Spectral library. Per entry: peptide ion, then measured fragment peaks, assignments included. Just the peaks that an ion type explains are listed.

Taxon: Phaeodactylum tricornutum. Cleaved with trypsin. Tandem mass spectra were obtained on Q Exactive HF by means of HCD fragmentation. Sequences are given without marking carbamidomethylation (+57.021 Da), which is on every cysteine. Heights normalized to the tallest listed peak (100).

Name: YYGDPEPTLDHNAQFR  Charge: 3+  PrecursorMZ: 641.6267
110.07 = 5 <immonium H>;
120.08 = 11 <immonium F>;
136.08 = 100 <immonium Y>;
171.11 = 4 <PT-CO internal>;
175.12 = 21 <y1>;
181.10 = 4 <PT-H2O internal>;
197.13 = 12 <TL-H2O internal>;
199.11 = 18 <PT internal>;
213.09 = 4 <DP internal>;
215.14 = 4 <TL internal>;
227.10 = 13 <PE internal>;
299.14 = 35 <a2>;
309.12 = 4 <b2-H2O>;
322.19 = 9 <y2>;
327.13 = 4 <b2>;
342.13 = 4 <DPE internal>;
551.27 = 4 <y9++>;
599.80 = 18 <y10++>;
635.32 = 6 <y5>;
772.38 = 18 <y6>;
887.41 = 8 <y7>;
1000.49 = 5 <y8>;
1101.53 = 4 <y9>;
1198.60 = 16 <y10>
Assignment confidence: 0.99

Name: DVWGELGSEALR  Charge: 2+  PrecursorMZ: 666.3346
102.06 = 4 <immonium E>;
158.09 = 5 <y1-NH3>;
159.09 = 100 <immonium W>;
175.12 = 39 <y1>;
187.11 = 36 <a2>;
288.20 = 4 <y2>;
359.24 = 5 <y3>;
373.15 = 7 <WGE internal>;
458.21 = 4 <b4>;
575.31 = 5 <y5>;
632.33 = 51 <y6>;
745.43 = 29 <y7>;
874.46 = 15 <y8>;
931.48 = 54 <y9>;
1117.55 = 17 <y10>
Assignment confidence: 0.99

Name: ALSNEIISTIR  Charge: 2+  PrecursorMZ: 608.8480
102.05 = 10 <immonium E>;
157.13 = 100 <a2>;
158.09 = 7 <y1-NH3>;
175.12 = 55 <y1>;
185.13 = 39 <b2>;
331.12 = 13 <SNE internal>;
389.25 = 7 <y3>;
476.28 = 55 <y4>;
515.25 = 8 <b5>;
589.36 = 67 <y5>;
702.45 = 59 <y6>;
831.49 = 38 <y7>;
945.53 = 24 <y8>;
1015.53 = 11 <y9-NH3>;
1032.57 = 76 <y9>
Assignment confidence: 0.99

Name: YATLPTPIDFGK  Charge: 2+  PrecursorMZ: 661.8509
120.08 = 65 <immonium F>;
129.10 = 23 <y1-H2O>;
130.09 = 17 <y1-NH3>;
136.08 = 100 <immonium Y>;
147.11 = 25 <y1>;
155.08 = 21 <AT-H2O internal>;
171.11 = 17 <PT-CO internal>;
173.09 = 13 <AT internal>;
181.10 = 4 <PT-H2O internal>;
183.15 = 16 <LP-CO internal>;
187.14 = 30 <TL-CO internal>;
197.13 = 4 <TL-H2O internal>;
199.11 = 14 <PT internal>;
204.13 = 12 <y2>;
207.11 = 57 <a2>;
211.14 = 10 <LP internal>;
215.14 = 4 <TL internal>;
235.11 = 83 <b2>;
318.14 = 82 <b3-H2O>;
326.17 = 46 <PID internal>;
336.15 = 41 <b3>;
351.20 = 32 <y3>;
466.23 = 31 <y4>;
473.24 = 12 <PIDF internal>;
524.27 = 10 <PTPID internal>;
579.31 = 7 <y5>;
658.35 = 4 <y6-H2O>;
676.37 = 88 <y6>;
777.41 = 10 <y7>;
856.45 = 7 <y8-H2O>;
874.47 = 53 <y8>
Assignment confidence: 0.99

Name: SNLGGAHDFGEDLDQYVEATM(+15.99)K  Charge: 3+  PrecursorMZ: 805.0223
101.07 = 9 <immonium Q>;
110.07 = 22 <immonium H>;
120.08 = 100 <immonium F>;
129.10 = 53 <y1-H2O>;
130.09 = 15 <y1-NH3>;
136.08 = 58 <immonium Y>;
147.11 = 29 <y1>;
185.05 = 6 <b2-NH3>;
201.12 = 24 <DL-CO internal>;
202.08 = 63 <b2>;
228.13 = 17 <NL internal>;
229.12 = 14 <DL internal>;
230.15 = 14 <y2-CH4SO>;
244.09 = 18 <DQ internal>;
294.15 = 18 <y2>;
315.17 = 6 <b3>;
331.20 = 8 <y3-CH4SO>;
395.19 = 14 <y3>;
402.23 = 15 <y4-CH4SO>;
466.23 = 15 <y4>;
531.28 = 17 <y5-CH4SO>;
595.27 = 27 <y5>;
630.34 = 23 <y6-CH4SO>;
694.34 = 22 <y6>;
857.40 = 16 <y7>;
899.40 = 8 <b9>;
968.43 = 9 <y8-NH3>;
1200.50 = 26 <b12>
Assignment confidence: 0.99